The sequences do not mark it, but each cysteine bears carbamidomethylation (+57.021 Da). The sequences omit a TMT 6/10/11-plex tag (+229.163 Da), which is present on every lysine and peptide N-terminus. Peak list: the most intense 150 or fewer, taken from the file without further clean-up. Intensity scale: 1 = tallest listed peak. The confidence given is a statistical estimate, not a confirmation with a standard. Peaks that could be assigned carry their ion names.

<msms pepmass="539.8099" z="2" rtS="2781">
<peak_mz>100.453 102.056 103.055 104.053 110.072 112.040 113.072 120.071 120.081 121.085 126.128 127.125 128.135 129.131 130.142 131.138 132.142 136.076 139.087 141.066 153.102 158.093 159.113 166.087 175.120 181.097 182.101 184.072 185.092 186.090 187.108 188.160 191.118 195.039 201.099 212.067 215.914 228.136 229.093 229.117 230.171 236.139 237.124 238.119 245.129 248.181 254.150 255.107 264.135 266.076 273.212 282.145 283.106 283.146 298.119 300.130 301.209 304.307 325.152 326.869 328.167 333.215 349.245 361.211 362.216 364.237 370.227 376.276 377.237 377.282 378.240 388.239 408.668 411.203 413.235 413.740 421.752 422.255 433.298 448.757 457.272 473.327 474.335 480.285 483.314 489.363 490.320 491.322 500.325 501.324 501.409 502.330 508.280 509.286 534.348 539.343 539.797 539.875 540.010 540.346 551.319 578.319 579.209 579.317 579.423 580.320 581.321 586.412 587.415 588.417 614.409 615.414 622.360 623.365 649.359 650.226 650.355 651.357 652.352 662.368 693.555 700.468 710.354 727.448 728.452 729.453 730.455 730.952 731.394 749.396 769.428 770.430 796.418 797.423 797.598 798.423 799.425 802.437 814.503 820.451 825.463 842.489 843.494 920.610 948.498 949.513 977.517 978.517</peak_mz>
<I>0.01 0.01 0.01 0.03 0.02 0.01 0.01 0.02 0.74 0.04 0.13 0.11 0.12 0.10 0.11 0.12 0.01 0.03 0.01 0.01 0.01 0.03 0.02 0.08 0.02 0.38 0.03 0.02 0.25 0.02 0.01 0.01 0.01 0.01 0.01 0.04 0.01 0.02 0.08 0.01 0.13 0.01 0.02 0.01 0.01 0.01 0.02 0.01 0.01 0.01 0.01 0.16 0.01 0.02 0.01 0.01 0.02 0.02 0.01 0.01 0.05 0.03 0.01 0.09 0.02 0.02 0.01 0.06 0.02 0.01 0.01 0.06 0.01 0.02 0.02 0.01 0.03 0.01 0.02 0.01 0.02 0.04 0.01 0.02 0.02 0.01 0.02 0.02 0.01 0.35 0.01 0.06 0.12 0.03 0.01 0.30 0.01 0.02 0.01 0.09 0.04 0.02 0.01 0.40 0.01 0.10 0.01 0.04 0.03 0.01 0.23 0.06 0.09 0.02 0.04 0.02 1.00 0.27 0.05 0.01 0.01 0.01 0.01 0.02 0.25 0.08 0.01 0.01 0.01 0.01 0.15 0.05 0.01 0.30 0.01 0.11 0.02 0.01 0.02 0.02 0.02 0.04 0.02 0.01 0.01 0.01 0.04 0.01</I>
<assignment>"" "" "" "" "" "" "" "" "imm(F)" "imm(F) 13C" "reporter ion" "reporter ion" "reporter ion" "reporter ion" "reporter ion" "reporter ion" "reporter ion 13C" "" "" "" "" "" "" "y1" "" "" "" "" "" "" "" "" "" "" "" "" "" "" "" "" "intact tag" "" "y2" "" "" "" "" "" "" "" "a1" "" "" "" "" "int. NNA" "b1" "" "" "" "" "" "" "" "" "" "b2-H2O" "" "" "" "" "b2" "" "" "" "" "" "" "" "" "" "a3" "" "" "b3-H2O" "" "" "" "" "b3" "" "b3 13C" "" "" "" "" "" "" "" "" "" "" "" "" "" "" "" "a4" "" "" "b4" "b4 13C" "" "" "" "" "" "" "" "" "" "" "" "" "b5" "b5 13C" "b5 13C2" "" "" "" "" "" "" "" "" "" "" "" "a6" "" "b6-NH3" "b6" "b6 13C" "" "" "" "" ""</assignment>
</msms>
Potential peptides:
1) ASLINNAF	0.99
Elemental formula: C46[13C]4H80N11[15N]O14 | Error: +2.9 ppm | Matched intensity: 35% | Measured neutral mass: 1077.605 Da | Cleavage: one end was not made by the enzyme | Residues whose order the peaks leave open: none

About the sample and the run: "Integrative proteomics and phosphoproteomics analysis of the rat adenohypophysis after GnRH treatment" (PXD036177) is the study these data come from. Organism of origin: Rattus norvegicus. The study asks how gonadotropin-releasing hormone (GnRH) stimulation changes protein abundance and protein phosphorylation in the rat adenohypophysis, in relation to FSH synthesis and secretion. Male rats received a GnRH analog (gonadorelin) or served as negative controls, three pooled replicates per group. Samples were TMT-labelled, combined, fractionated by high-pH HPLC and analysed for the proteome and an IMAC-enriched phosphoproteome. Cleavage enzyme: trypsin. Acquired on Q Exactive HF with HCD.